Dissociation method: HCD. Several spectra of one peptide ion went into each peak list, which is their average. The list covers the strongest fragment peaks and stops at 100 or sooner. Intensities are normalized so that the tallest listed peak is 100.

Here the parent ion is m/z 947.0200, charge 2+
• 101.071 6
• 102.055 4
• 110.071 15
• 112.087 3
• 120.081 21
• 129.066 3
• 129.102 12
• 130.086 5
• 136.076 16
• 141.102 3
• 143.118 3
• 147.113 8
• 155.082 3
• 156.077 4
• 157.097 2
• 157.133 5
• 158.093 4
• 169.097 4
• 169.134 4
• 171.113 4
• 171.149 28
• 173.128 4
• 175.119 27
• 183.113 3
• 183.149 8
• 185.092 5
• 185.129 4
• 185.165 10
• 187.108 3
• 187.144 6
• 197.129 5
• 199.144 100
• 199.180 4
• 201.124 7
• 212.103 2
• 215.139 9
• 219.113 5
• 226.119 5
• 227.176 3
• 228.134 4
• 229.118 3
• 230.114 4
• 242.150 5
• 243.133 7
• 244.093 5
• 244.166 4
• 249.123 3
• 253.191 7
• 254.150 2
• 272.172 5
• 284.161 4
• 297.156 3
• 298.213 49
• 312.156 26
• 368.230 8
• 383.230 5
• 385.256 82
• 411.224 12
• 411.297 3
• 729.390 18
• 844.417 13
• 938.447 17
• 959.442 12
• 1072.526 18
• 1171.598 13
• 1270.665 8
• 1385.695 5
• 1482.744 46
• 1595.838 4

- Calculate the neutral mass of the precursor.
  With 1.00728 as the proton mass, (m/z − 1.00728) × 2 = 1892.025 Da.

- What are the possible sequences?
  VVVLPDVVIDDASADPLR
How sure: confident, 99%

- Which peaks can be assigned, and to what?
  199.144 (b2); 385.256 (y3); 298.213 (b3); 1482.744 (y14); 171.149 (a2); 175.119 (y1); 312.156 (internal PDV); 1072.526 (y10); 729.390 (y7); 844.417 (y8); 1171.598 (y11); 959.442 (y9); 411.224 (internal PDVV); 1270.665 (y12); 368.230 (y3-17); 201.124 (internal ID-28); 1385.695 (y13); 230.114 (internal ASA); 1595.838 (y15); 158.093 (y1-17); 229.118 (internal ID); 411.297 (b4); 112.087 (Imm-R-17); 212.103 (internal ASA-18)

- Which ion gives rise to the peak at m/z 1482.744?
  m/z 1482.744 = y14; the last 14 residues (PDVVIDDASADPLR), charge 1+.

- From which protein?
  UTP--glucose-1-phosphate uridylyltransferase (galF, P0AAB6), residues 127 to 144.